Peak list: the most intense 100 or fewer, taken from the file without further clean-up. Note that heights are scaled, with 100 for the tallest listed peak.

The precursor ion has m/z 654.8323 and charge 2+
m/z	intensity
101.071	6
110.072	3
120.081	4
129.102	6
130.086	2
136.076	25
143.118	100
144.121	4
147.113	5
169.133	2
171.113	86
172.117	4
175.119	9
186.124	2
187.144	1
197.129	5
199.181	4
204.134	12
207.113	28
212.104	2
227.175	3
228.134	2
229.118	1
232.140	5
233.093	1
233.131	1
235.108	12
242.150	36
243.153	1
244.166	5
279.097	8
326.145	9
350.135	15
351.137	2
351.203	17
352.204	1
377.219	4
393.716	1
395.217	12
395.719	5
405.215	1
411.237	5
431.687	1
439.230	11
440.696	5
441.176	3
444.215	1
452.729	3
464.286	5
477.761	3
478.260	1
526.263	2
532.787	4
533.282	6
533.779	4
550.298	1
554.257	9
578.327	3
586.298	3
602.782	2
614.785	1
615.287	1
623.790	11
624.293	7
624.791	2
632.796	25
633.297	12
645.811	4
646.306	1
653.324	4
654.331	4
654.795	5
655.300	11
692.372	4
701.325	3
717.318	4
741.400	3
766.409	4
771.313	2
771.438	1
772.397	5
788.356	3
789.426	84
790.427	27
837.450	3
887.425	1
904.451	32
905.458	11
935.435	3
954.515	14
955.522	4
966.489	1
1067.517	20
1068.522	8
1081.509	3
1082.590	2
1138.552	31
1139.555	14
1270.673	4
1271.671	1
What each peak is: 143.118 a2, 171.113 b2, 789.426 y7, 242.150 b3, 904.451 y8, 1138.552 y10, 207.113 int AY-CO, 790.427 y7 iso1, 136.076 Y immonium, 1067.517 y9, 351.203 y3, 350.135 int AYD, 1139.555 y10 iso1, 235.108 int AY, 204.134 y2, 395.217 y7^2+, 905.458 y8 iso1, 439.230 int PNNI, 326.145 int PNN, 1068.522 y9 iso1, 279.097 int YD, 129.102 y1-H2O, 147.113 y1, 772.397 y7-NH3, 464.286 y4, 395.719 y7^2+ iso1, 172.117 b2 iso1, 692.372 y6, 377.219 a4, 144.121 a2 iso1, 120.081 F immonium, 586.298 int PNNIF, 578.327 y5, 452.729 y8^2+, 130.086 y1-NH3, 212.104 int PN, 186.124 y2-H2O, 351.137 int AYD iso1, 243.153 b3 iso1, 887.425 y8-NH3, 405.215 b4, 352.204 y3 iso1, 444.215 y8-NH3^2+
Possible identities: {"AVAYDPNNIFGK": 0.99}
Molecular formula: C60H89N15O18
Precursor mass error: -0.7 ppm
Share of listed intensity explained: 73%
Bonds covered: 10 of 11
Likely also present: GGLDEAISVYER (2+, m/z 654.82): 175.119 y1, 228.134 b3, 653.324 y5, 766.409 y6, 837.450 y7, 966.489 y8, 1081.509 y9

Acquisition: Sampled organism(s): Methylocystis hydrogenophila. Cell pellets lysed by sonication in 2% sodium deoxycholate with TCEP at 95 °C, alkylated with iodoacetamide, digested with LysC and trypsin, SDC removed with TFA, C18 desalted; label-free LC-MS/MS on Q Exactive. The sample: strain: SC2; material: cells. Cleavage enzyme: trypsin. Mass spectrometer used: Q Exactive.